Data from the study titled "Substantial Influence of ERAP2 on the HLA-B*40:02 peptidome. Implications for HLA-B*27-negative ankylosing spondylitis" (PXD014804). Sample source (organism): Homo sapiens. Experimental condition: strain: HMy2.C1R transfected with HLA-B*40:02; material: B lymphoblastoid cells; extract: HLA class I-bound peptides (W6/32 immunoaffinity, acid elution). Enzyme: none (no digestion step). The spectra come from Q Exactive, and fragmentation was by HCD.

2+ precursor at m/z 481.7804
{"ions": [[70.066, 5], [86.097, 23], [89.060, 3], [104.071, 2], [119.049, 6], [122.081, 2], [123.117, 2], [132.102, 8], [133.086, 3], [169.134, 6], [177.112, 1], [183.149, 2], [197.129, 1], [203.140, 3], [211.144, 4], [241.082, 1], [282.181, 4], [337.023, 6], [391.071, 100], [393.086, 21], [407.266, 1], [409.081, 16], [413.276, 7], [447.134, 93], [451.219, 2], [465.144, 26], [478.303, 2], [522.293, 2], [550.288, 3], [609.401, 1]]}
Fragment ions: 132.102 is y1, 203.140 is y2, 413.276 is y4, 609.401 is y6, 241.082 is b2, 451.219 is b4, 550.288 is b5, 522.293 is a5, 70.066 is P immonium, 86.097 is L/I immonium
What it could be:
1) [Gln->pyro-Glu]-QELPVPLAL - 90%
Modified residues: cyclisation to pyroglutamate on the N-terminus | Theoretical neutral mass: 961.5484 Da | Backbone bonds with an ion: 6 of 8 | Residues the ladder does not order: Q1-E2, P6-L7